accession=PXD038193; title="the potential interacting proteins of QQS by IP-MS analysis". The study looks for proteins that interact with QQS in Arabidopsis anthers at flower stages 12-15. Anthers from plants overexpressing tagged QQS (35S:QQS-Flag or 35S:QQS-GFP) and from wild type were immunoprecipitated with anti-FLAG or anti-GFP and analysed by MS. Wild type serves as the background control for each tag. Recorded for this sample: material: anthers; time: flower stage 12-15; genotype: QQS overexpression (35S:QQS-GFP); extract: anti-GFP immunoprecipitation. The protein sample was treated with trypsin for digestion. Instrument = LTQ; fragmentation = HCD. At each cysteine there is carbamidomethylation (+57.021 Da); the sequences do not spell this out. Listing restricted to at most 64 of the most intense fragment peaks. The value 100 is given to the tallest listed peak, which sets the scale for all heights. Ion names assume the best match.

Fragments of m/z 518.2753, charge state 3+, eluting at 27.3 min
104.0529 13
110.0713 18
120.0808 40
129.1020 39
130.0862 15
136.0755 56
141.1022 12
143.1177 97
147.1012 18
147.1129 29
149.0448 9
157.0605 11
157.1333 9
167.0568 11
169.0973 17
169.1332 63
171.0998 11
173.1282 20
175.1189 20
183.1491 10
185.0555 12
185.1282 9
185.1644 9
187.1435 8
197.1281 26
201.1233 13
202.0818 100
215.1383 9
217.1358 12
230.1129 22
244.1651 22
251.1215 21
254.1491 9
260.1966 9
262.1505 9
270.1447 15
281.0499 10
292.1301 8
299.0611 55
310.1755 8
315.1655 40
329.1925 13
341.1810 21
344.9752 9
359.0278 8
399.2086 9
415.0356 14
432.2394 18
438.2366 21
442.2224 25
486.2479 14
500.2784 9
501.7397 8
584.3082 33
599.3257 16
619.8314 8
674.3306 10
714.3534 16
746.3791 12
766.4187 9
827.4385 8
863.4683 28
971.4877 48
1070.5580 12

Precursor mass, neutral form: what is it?
First m/z − 1.00728, then × 3: 1551.804 Da.

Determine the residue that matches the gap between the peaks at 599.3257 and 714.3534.
Peak-to-peak difference 115.0277; matches aspartate (D), residue mass 115.0269.

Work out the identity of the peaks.
175.1189 is y1 +R, 262.1505 is y2 +S, 399.2086 is y3 +H, 599.3257 is y5 +SL, 714.3534 is y6 +D, 827.4385 is y7 +I, 971.4877 is y9 +GS, 486.2479 is y9++, 1070.5580 is y10 +V, 584.3082 is y11++ +P, 619.8314 is y12++ +A, 202.0818 is b2 +SN, 315.1655 is b3 +L, 185.0555 is b2-NH3, 254.1491 is PVG internal, 341.1810 is PVGS internal, 110.0713 is imm(H)

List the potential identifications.
SNLAPVGSIDSLHSR
Est. probability: 0.99

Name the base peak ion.
m/z 202.0818 is assigned as b2, that is, the first 2 residues (SN), charge 1+.